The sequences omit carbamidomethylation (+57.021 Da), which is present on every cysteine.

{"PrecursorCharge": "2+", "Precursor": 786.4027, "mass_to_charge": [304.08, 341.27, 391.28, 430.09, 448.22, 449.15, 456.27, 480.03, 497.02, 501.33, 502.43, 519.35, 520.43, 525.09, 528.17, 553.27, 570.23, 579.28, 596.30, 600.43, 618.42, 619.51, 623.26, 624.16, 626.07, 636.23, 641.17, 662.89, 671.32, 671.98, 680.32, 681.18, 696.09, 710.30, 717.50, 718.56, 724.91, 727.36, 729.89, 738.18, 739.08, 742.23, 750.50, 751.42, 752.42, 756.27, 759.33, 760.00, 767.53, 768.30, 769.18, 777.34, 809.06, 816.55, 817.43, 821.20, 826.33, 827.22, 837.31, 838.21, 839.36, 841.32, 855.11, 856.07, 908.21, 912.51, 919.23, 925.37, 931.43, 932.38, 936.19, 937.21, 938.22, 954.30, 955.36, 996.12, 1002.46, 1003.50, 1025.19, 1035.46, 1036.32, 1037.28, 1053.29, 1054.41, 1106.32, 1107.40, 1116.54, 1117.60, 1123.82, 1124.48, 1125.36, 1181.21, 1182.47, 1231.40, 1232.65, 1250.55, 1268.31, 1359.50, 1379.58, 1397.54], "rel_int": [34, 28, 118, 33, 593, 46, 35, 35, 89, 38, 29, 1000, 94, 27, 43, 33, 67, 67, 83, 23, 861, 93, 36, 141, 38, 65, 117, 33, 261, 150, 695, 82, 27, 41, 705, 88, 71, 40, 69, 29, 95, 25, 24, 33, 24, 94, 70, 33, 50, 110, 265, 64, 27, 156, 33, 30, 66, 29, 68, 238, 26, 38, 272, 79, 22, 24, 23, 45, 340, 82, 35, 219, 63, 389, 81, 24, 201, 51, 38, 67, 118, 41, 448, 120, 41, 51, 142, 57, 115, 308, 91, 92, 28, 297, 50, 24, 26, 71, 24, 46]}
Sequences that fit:
1) IVQDNADVVVAGSER, 99%
Chemical formula: C65H110N20O25; Theoretical neutral mass: 1570.7951 Da; Share of listed intensity explained: 71%; Bond coverage: 13 of 14; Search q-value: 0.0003; Protein match: Os02g0832600 protein (Os02g0832600, A0A0P0VRN8); Protein positions: 324-338; Neutral mass: 1570.791 Da
Identified fragments:
304.08,y2
341.27,b3
391.28,y3
430.09,y4-H2O
448.22,y4
449.15,y4 isotope
456.27,b4
519.35,y5
520.43,y5 isotope
553.27,b5-NH3
570.23,b5
618.42,y6
619.51,y6 isotope
623.26,b6-H2O
624.16,b6-NH3
641.17,b6
671.32,y13-H2O 2+
680.32,y13 2+
717.50,y7
718.56,y7 isotope
756.27,b7
816.55,y8
817.43,y8 isotope
837.31,b8-H2O
838.21,b8-NH3
839.36,b8-NH3 isotope
931.43,y9
932.38,y9 isotope
954.30,b9
955.36,b9 isotope
1002.46,y10
1003.50,y10 isotope
1035.46,b10-H2O
1053.29,b10
1054.41,b10 isotope
1116.54,y11
1117.60,y11 isotope
1124.48,b11
1125.36,b11 isotope
1231.40,y12
1250.55,b13-H2O
1359.50,y13
1379.58,b14-H2O
1397.54,b14

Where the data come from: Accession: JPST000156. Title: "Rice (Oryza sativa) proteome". The analysed material came from Oryza sativa. Recorded for this sample: material: undifferentiated cultured cells; extract: tryptic digest; fraction: IEF fraction 1. Protease: trypsin. These spectra were measured on LTQ Orbitrap. Fragments were measured at unit resolution, so match them within 0.5 m/z.